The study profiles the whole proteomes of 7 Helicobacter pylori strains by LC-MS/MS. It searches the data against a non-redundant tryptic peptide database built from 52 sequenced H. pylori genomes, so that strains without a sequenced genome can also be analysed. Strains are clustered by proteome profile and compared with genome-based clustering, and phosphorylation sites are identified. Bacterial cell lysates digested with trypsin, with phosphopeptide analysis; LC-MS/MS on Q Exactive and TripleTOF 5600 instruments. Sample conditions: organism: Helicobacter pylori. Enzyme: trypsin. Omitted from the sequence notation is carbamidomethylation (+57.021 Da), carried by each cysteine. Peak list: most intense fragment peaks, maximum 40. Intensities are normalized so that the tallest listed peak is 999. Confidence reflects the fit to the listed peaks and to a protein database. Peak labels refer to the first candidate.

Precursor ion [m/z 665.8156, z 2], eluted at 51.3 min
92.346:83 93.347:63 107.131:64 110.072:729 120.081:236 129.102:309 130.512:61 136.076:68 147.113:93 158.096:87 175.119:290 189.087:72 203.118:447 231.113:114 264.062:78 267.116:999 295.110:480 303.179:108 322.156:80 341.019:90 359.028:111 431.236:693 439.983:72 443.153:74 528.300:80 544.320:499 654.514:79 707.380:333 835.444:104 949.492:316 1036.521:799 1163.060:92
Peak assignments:
120.081 → imm F
136.076 → imm Y
175.119 → y1
231.113 → b2-CH4SO
267.116 → a2
295.110 → b2
303.179 → y2
431.236 → y3
544.320 → y4
707.380 → y5
835.444 → y6
949.492 → y7
1036.521 → y8
Candidate peptides:
1. M(ox)FSNQYIQQR - high
Chemical formula: C57H87N17O18S
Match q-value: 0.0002